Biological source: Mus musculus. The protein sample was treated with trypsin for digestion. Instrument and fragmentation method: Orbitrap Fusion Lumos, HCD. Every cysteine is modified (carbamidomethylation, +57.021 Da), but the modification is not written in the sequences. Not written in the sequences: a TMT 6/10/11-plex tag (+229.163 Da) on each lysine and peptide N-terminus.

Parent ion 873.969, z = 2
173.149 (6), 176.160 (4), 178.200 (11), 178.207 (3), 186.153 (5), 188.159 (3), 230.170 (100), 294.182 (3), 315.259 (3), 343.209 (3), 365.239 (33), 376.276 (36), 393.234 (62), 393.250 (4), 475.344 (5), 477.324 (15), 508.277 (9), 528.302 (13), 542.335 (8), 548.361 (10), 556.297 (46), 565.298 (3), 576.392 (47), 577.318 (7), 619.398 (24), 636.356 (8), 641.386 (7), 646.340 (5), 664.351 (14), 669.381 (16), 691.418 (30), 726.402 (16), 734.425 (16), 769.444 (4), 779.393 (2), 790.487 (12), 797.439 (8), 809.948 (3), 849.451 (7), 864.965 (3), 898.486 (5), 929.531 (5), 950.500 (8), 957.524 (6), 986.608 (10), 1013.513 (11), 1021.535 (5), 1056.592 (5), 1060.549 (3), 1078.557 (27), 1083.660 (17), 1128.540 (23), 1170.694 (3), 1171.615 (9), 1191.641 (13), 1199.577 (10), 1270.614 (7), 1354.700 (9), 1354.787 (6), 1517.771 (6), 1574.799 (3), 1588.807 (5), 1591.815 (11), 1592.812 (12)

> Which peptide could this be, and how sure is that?
YYIGATDDAATK (prob. 0.99)

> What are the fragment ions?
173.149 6 ?
176.160 4 ?
178.200 11 ?
178.207 3 ?
186.153 5 ?
188.159 3 ?
230.170 100 whole tag
294.182 3 ?
315.259 3 ?
343.209 3 ?
365.239 33 a1
376.276 36 y1
393.234 62 b1
393.250 4 ?
475.344 5 ?
477.324 15 y2
508.277 9 ?
528.302 13 a2
542.335 8 ?
548.361 10 y3
556.297 46 b2
565.298 3 ?
576.392 47 ?
577.318 7 ?
619.398 24 y4
636.356 8 ?
641.386 7 a3
646.340 5 ?
664.351 14 ?
669.381 16 b3
691.418 30 ?
726.402 16 b4
734.425 16 y5
769.444 4 a5
779.393 2 ?
790.487 12 ?
797.439 8 b5
809.948 3 ?
849.451 7 y6
864.965 3 parent-H2O++
898.486 5 b6
929.531 5 ?
950.500 8 y7
957.524 6 ?
986.608 10 ?
1013.513 11 b7
1021.535 5 y8
1056.592 5 ?
1060.549 3 y9-H2O
1078.557 27 y9
1083.660 17 ?
1128.540 23 b8
1170.694 3 ?
1171.615 9 ?
1191.641 13 y10
1199.577 10 b9
1270.614 7 b10
1354.700 9 y11
1354.787 6 ?
1517.771 6 ?
1574.799 3 ?
1588.807 5 ?
1591.815 11 ?
1592.812 12 ?

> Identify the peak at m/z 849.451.
m/z 849.451: y6, the last 6 residues (DDAATK), charge 1+.

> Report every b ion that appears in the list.
b1, b2, b3, b4, b5, b6, b7, b8, b9 and b10.

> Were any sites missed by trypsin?
None.

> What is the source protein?
Mesencephalic astrocyte-derived neurotrophic factor (Manf, Q9CXI5), residues 73 to 84.